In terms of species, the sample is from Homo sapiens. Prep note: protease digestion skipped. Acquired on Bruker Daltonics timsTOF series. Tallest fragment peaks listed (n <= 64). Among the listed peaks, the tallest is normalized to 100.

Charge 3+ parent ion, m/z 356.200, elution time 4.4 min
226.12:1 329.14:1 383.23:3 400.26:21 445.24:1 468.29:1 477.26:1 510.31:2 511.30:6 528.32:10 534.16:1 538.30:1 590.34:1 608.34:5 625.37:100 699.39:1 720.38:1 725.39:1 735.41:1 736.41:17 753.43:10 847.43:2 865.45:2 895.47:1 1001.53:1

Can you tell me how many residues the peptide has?
9 amino acid residues.

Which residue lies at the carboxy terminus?
Arginine, R.

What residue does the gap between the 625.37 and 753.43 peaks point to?
Observed difference: 128.06. Matching residue: glutamine (Q). Residue mass: 128.06.

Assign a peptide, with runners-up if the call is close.
IAEQPQPKR (99%)

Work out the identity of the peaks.
383.23 (y3-NH3); 400.26 (y3); 477.26 (y8^2+); 510.31 (y4-H2O); 511.30 (y4-NH3); 528.32 (y4); 608.34 (y5-NH3); 625.37 (y5); 736.41 (y6-NH3); 753.43 (y6)

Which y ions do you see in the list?
y3, y4, y5, y6 and y8.

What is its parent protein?
CDC42 small effector protein 2 (CDC42SE2, Q9NRR3), residues 12 to 20.

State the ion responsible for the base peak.
The peak at m/z 625.37 is assigned to y5, which represents the last 5 residues (PQPKR), charge 1+.

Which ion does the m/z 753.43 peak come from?
Peak m/z 753.43 -> y6: the last 6 residues (QPQPKR), charge 1+.